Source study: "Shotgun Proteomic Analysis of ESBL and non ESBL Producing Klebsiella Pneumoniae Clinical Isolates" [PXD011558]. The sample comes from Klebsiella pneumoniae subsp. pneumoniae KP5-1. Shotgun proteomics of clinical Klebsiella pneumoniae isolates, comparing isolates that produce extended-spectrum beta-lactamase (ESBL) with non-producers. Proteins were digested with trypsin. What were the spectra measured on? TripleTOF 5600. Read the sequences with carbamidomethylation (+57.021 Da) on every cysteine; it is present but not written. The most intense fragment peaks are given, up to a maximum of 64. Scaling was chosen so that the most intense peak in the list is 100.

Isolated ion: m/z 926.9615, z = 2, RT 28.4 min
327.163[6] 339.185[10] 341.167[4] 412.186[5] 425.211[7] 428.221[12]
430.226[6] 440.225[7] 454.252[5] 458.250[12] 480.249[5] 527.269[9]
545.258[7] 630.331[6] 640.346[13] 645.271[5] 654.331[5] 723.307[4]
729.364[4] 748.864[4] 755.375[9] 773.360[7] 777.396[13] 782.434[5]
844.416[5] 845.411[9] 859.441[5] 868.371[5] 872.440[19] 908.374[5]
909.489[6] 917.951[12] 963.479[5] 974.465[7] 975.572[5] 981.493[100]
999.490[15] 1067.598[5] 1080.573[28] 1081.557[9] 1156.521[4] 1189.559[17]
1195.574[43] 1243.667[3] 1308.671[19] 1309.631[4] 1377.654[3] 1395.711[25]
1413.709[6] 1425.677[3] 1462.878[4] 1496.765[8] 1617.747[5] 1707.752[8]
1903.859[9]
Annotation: y4 = 428.221; b5-H2O = 440.225; y5 = 527.269; b6 = 545.258; b7-H2O = 640.346; y14++ = 748.864; y7 = 755.375; b8 = 773.360; y15++ = 777.396; b9 = 872.440; precursor-H2O++ = 917.951; y9-H2O = 963.479; y9 = 981.493; y10 = 1080.573; y11 = 1195.574; y12 = 1308.671; y13-H2O = 1377.654; y13 = 1395.711; b14 = 1425.677; y14 = 1496.765
Call: GIEGTSLDVPEDIVHSGK
Probability: 0.99
Also possible: n/a
Modifications: none
Precursor error: -7.0 ppm
Bond coverage: 10 of 17
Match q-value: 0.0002
Source protein: Nucleotide-binding protein KPN78578_03700 (KPN78578_03700, A6T5G0)
Residues: 73-90
Species: Klebsiella pneumoniae
Neutral mass: 1851.908 Da
Residues whose order the peaks leave open: G1-E3, P10-E11, D12-I13, H15-K18